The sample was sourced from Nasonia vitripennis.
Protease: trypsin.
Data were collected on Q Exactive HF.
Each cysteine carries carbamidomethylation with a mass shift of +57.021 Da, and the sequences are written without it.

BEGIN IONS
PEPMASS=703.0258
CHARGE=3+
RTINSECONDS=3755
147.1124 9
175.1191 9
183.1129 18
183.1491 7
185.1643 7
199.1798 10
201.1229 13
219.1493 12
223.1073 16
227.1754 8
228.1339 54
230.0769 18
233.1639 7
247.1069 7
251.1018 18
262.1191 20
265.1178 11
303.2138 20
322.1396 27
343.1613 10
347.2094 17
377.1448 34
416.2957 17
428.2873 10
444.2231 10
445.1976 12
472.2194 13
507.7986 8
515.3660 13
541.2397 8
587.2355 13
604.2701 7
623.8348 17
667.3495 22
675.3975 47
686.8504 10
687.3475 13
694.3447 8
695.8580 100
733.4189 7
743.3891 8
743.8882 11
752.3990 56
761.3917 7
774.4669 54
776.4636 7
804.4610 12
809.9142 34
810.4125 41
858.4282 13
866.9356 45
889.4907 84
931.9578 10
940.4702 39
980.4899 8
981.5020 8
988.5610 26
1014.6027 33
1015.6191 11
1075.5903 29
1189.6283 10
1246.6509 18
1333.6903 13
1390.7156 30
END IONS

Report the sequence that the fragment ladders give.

Precursor neutral mass is 2106.056 Da (m/z 703.0258, charge state 3+).

Stepping through the y ions from the C-terminus, beginning from water plus a proton (19.018):
y1 147.1124: +128.0946 = K
y2 303.2138: +156.1014 = R
y3 416.2957: +113.0819 = L/I
y4 515.3660: +99.0703 = V
y5 675.3975: +160.0315 = C(+57.02)
y6 774.4669: +99.0694 = V
y7 889.4907: +115.0238 = D
y8 988.5610: +99.0703 = V
y9 1075.5903: +87.0293 = S
y10 1189.6283: +114.0380 = N
y11 1246.6509: +57.0226 = G
y12 1333.6903: +87.0394 = S
y13 1390.7156: +57.0253 = G
Subtract the last y ion from the whole peptide (MH+): 716.35 = unidentified residues

The b-ion series, read from the N-terminus, with a start of 1.007 (one proton):
b(n) 228.1339: +227.1266 = tentatively A + R, or L/I + N, or Q + V, order unknown
b(n) 604.2701: +376.1362 = unidentified residues

Joining the ladders at b 604.2701 and y 1390.7156: 113.08 = L/I

What the steps support is (227.1266 Da)(376.1362 Da)LGSGNSVDVCVLRK; they leave the rest open. Each L may be isoleucine.

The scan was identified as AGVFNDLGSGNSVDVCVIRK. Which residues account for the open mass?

The gap of 227.1266 is AGV, calculated 227.127.
The gap of 376.1362 is FND, calculated 376.138.
Total: 2106.053 Da calculated, 2106.056 Da from the precursor.

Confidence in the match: almost certain
Identified fragments:
ion	m/z
y1	147.1124
y2	303.2138
y3	416.2957
y4	515.3660
y5	675.3975
y6	774.4669
y7	889.4907
y8	988.5610
y9	1075.5903
y10	1189.6283
y11	1246.6509
y11^2	623.8348
y12	1333.6903
y12^2	667.3495
y13	1390.7156
y13^2	695.8580
y14^2	752.3990
y15^2	809.9142
y16^2	866.9356
y17^2	940.4702
b3	228.1339
b6	604.2701
y13-H2O^2	686.8504
y13-NH3^2	687.3475
y14-H2O^2	743.3891
y14-NH3^2	743.8882
y16-NH3^2	858.4282
y17-NH3^2	931.9578
b5-NH3	472.2194
int(ND)	230.0769
int(FN)	262.1191
int(NDL)	343.1613
int(FND)	377.1448
y15^2 13C	810.4125